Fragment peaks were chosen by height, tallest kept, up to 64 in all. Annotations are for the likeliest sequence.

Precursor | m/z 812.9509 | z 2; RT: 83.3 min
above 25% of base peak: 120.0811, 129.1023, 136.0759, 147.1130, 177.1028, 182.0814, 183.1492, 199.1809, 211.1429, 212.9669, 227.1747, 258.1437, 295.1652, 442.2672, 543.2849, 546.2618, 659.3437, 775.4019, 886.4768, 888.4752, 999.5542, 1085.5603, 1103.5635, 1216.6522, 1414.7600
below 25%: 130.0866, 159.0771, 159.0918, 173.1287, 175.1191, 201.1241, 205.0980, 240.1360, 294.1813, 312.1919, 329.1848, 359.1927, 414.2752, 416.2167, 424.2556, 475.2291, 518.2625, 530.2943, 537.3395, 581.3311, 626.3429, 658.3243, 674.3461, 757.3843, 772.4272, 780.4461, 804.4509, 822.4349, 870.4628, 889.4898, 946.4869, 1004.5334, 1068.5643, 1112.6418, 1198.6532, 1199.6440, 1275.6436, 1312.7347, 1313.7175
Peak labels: 175.1191 y1; 475.2291 y4; 546.2618 y5; 659.3437 y6; 772.4272 y7; 886.4768 y8; 999.5542 y9; 1112.6418 y10; 1313.7175 y12; 1414.7600 y13; 211.1429 b2; 312.1919 b3; 626.3429 b6; 294.1813 b3-H2O; 183.1492 a2; 804.4509 prec-NH3++
Assignment: PLTSNLINLLAENGR
Chance of being right: 0.99
Chemical formula: C70H121N21O23; Theoretical neutral mass: 1623.8944 Da; Precursor mass error: -4.4 ppm; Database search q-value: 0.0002; Measured neutral mass: 1623.887 Da; Termini: one end was not made by the enzyme

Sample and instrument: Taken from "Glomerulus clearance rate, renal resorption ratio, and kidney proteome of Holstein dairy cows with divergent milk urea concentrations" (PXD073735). Sampled organism(s): Bos taurus. Recorded for this sample: strain: German Holstein; material: kidney cortex and medulla; medium: total mixed ration, 15% crude protein. Proteins were subjected to digestion with trypsin. For these measurements the instrument was Q Exactive HF.